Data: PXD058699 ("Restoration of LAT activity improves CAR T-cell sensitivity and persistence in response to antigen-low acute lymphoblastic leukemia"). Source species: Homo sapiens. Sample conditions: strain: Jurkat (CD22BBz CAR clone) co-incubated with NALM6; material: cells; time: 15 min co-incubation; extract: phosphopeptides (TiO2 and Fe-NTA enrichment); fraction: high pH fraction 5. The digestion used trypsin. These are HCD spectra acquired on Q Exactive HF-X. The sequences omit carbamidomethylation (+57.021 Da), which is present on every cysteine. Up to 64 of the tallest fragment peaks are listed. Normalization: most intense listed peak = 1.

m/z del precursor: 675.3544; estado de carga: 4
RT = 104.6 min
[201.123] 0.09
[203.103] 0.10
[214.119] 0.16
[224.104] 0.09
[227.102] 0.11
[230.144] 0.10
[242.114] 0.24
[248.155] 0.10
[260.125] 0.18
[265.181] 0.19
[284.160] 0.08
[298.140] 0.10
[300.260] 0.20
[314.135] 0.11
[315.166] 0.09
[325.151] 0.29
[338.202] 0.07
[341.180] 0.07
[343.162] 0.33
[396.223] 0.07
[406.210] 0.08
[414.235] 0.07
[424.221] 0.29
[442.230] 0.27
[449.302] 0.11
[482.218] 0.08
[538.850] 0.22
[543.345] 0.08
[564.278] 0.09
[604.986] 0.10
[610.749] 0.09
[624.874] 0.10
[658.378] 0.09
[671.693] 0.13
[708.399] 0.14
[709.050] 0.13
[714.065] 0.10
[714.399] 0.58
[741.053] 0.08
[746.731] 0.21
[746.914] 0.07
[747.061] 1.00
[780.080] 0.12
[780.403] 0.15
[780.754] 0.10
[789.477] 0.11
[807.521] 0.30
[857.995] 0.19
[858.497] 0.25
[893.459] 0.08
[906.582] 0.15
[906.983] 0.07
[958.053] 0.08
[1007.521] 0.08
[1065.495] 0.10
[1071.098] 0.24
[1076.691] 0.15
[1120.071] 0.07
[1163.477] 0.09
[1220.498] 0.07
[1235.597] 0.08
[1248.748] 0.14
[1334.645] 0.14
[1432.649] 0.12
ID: TGTTVPESIHS(+79.97)FIGDGLVK(+4.03)PEALNK(+4.03)
Chance of being right: 0.95
Molecular formula: C116H181[2H]8N30O41P
Explained intensity: 57%
Backbone bonds with an ion: 12 of 24
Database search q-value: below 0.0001
Protein match: Serine/threonine-protein kinase mTOR (MTOR, P42345)
Residues: 2471-2495
Order taken from the database: T1-T3, P6-E7, S8-I9, H10-I13, G14-D15, G16-L17, P20-E21, A22-L23, N24-K25
Marked peaks: 747.061: y20+++, 343.162: b4-H2O, 807.521: y7, 442.230: b5-H2O, 858.497: y16-H3PO4++ isotope, 1071.098: y20-H3PO4++, 242.114: b3-H2O, 538.850: y10++, 857.995: y16-H3PO4++, 265.181: y2, 260.125: b3, 906.582: y8, 1076.691: y10, 1248.748: y12, 671.693: y18+++, 1432.649: b13-H2O, 780.080: y21+++, 314.135: int PES, 449.302: y4, 227.102: int PE, 624.874: y12++, 298.140: int PEA, 604.986: y16+++, 203.103: int TT, 248.155: y2-NH3, 658.378: y6-NH3, 201.123: int TV, 564.278: int PESIH, 958.053: y18-H3PO4++, 1120.071: y20++, 906.983: y16++, 338.202: y6++